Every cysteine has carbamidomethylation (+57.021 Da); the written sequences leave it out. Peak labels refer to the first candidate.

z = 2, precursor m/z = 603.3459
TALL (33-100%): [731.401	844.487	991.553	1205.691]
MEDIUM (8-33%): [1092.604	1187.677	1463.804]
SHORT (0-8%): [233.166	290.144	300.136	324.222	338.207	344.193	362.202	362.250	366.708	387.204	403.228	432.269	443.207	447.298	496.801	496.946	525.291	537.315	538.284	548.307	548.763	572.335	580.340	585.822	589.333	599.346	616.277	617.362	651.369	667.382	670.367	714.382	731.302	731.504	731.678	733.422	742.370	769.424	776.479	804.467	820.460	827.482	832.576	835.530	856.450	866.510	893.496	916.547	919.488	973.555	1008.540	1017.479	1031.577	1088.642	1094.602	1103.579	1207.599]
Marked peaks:
* 290.144 = y2 +DR
* 403.228 = y3 +L
* 617.362 = y4 +K(hib)
* 731.401 = y5 +N
* 844.487 = y6 +I
* 991.553 = y7 +F
* 1092.604 = y8 +T
* 362.202 = b3 +LTF
* 589.333 = b5 +IN
* 916.547 = b7 +K(hib)L
* 1031.577 = b8 +D
* 599.346 = y4-18
* 714.382 = y5-17
* 344.193 = b3-18
* 1205.691 = precursor
Putative peptide: LTFINK(hib)LDR (90%)
Monoisotopic mass: 1204.6816 Da
Mass error: -3.6 ppm
Intensity explained: 70%
Backbone bonds with an ion: 8 of 8
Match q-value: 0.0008
Source protein: Elongation factor G, mitochondrial (Gfm1, Q8K0D5)
Precursor neutral mass: 1204.677 Da
Specificity: one end was not made by the enzyme

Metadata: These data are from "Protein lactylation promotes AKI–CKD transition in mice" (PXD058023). Organism: Mus musculus. Conditions of this sample: material: kidney. The protease used was trypsin. Mass spectrometer: timsTOF Pro. Note that fragments of known charge are reported as if singly charged.